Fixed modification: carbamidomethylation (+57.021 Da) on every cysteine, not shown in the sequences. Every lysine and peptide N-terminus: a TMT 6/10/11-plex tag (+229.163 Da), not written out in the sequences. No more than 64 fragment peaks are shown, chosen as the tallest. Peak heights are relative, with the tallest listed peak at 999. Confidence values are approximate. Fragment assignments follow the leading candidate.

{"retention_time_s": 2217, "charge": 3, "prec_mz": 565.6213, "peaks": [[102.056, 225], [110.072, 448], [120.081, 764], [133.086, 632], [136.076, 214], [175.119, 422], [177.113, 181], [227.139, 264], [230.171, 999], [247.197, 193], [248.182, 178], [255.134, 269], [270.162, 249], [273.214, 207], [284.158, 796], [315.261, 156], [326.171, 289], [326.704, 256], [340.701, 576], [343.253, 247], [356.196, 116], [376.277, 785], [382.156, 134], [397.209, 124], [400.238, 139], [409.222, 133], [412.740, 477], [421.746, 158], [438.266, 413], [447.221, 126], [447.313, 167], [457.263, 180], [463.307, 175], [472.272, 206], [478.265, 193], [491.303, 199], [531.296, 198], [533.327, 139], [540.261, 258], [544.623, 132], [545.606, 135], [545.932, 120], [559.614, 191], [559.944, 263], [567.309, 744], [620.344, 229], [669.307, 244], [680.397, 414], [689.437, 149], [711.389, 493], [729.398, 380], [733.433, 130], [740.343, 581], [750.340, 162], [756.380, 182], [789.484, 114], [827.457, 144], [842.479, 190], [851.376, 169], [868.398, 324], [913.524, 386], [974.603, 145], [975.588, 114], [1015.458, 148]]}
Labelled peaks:
175.119,y1 +R
409.222,y3 +FS
540.261,y4 +M
669.307,y5 +E
740.343,y6 +A
868.398,y7 +Q
1015.458,y8 +F
438.266,b2 +AH
567.309,b3 +E
284.158,b3++
680.397,b4 +L
340.701,b4++
827.457,b5 +F
478.265,b6++ +Q
851.376,y7-NH3
273.214,a1
559.614,parent-H2O+++
559.944,parent-NH3+++
102.056,imm E
110.072,imm H
120.081,imm F
230.171,cleaved tag
Peptide matches:
1. AHELFQAEMFSR 0.99
Mods: only the fixed ones | Precursor mass error: -1.7 ppm | Intensity explained: 48% | Cleavages seen: 9 of 11 | Organism: Mus musculus | Neutral mass: 1693.842 Da | Order not fixed by the main ion series: A1-H2, F10-S11

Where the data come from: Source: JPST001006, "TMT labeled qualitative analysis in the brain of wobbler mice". The biological source of the sample is Mus musculus. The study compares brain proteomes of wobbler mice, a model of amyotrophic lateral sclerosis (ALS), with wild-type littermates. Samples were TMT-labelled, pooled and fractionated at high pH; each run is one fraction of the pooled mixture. Protease for the digest: trypsin. Spectrometer: Q Exactive.